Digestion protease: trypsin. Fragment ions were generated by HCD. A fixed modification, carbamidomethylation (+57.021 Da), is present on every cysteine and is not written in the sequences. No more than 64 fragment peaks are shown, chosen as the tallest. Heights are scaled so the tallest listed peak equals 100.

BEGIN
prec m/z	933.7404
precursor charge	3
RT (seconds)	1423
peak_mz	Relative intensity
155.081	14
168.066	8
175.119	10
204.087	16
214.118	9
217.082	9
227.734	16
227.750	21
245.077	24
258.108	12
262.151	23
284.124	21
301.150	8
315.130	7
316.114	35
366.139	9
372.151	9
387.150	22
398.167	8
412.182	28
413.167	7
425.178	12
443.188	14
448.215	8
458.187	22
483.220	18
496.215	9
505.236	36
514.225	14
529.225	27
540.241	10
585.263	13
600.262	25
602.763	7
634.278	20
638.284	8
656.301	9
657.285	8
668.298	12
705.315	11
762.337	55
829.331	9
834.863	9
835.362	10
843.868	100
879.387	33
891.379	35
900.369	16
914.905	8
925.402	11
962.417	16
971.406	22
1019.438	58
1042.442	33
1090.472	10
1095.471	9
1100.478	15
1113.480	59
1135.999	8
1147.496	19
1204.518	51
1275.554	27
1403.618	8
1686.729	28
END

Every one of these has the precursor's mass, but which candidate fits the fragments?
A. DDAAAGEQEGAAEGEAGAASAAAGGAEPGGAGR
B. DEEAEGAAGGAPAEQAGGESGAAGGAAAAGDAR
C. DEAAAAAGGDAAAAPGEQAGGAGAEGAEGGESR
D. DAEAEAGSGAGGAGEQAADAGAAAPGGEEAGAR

Selected: C, DEAAAAAGGDAAAAPGEQAGGAGAEGAEGGESR. Matched fragment ions of the b and y series: 1 for A, 2 for B, 35 for C and 3 for D.

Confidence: almost certain
Assigned peaks: 175.119 y(1), 262.151 y(2), 448.215 y(4), 505.236 y(5), 634.278 y(6), 705.315 y(7), 762.337 y(8), 891.379 y(9), 962.417 y(10), 1019.438 y(11), 1090.472 y(12), 1147.496 y(13), 1204.518 y(14), 602.763 y(14)++, 1275.554 y(15), 638.284 y(15)++, 1403.618 y(16), 1686.729 y(19), 843.868 y(19)++, 879.387 y(20)++, 914.905 y(21)++, 1100.478 y(26)++, 1135.999 y(27)++, 245.077 b(2), 316.114 b(3), 387.150 b(4), 458.187 b(5), 529.225 b(6), 600.262 b(7), 657.285 b(8), 829.331 b(10), 900.369 b(11), 971.406 b(12), 1042.442 b(13), 1113.480 b(14), 834.863 y(19)-H2O++, 835.362 y(19)-NH3++, 1095.471 b(14)-H2O, 217.082 a(2), 155.081 int. PG, 214.118 int. AAA, 258.108 int. EQ, 284.124 int. PGE, 315.130 int. GEQ, 412.182 int. PGEQ, 483.220 int. PGEQA, 540.241 int. PGEQAG